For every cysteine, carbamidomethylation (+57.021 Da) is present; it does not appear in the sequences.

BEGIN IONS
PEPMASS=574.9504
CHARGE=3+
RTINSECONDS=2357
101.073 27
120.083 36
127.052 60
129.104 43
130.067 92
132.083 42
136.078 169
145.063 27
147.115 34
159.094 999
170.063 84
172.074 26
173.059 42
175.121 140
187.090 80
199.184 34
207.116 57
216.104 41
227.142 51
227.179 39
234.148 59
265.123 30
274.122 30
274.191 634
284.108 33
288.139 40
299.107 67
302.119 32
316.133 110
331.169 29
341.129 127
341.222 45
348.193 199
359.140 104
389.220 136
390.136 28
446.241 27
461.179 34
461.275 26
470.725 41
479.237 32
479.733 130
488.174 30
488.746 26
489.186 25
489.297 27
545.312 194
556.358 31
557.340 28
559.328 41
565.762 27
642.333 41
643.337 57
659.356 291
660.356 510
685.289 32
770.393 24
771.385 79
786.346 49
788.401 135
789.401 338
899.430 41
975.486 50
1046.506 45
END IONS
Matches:
- YAQNTVFLTDEHER - 0.90
Elemental formula: C75H111N21O26
Monoisotopic mass: 1721.8009 Da
Mass error: +16.5 ppm
Matched intensity: 11%
Bond coverage: 5 of 13
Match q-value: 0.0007
Order not shown by the fragments: Y1-V6, D10-E13
What each peak is: 101.073 immonium Q; 120.083 immonium F; 136.078 immonium Y; 175.121 y1; 207.116 a2; 685.289 y5; 771.385 y13-H2O++; 786.346 y6; 899.430 y7; 1046.506 y8
Likely interfering peptide: GDWENGVDVR (2+), giving 173.059 b2; 274.191 y2; 359.140 b3; 389.220 y3; 545.312 y5; 659.356 y6; 788.401 y7

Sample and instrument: Recorded for this sample: material: bacterial cells; medium: meat simulation medium; time: exponential growth phase. Protease: trypsin. Instrument = Q Exactive HF-X; fragmentation = HCD.